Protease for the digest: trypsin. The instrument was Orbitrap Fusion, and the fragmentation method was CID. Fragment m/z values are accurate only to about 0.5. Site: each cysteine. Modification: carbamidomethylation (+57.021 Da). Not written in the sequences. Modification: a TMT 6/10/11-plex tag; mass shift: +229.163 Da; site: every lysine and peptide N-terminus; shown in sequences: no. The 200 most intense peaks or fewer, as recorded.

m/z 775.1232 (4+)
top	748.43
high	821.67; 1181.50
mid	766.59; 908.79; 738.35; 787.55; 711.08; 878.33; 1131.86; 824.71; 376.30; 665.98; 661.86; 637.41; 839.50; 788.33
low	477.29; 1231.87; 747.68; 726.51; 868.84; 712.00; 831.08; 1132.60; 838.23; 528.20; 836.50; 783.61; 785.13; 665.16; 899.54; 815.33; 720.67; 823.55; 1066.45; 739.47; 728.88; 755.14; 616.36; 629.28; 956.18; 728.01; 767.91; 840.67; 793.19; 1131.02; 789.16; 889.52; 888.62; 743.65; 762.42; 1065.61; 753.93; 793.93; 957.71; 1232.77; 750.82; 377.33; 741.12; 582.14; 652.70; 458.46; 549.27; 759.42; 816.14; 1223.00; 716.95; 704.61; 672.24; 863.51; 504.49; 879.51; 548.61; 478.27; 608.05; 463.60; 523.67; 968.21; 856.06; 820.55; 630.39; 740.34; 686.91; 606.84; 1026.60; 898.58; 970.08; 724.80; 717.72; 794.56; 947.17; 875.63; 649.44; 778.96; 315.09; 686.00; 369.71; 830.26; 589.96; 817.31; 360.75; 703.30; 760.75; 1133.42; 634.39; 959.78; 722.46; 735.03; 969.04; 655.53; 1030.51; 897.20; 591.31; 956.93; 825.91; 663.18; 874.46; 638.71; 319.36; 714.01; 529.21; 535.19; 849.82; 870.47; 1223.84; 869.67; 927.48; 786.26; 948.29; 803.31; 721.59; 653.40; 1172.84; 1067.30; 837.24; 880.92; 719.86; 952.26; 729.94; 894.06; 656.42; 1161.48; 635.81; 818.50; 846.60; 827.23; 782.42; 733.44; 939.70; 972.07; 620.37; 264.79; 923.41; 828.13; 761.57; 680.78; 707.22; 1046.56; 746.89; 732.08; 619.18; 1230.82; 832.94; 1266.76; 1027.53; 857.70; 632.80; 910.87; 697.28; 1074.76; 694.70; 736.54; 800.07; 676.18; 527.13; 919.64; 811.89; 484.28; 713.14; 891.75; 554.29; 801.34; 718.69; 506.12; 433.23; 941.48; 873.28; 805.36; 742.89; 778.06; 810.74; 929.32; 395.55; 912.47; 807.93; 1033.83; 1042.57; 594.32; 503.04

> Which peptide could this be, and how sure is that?
ICMDSPIDCVLLECGHMVTCTK
Est. probability: 0.99

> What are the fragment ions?
y4 738.35, b10^2+ 711.08, y17^2+ 1131.86, y1 376.30, y3 637.41, y12^2+ 839.50, y2 477.29, b5 836.50, y4 13C 739.47, b3-H2O 616.36, b17^2+ 1131.02, b16^2+ 1065.61, y1 13C 377.33, y2 13C 478.27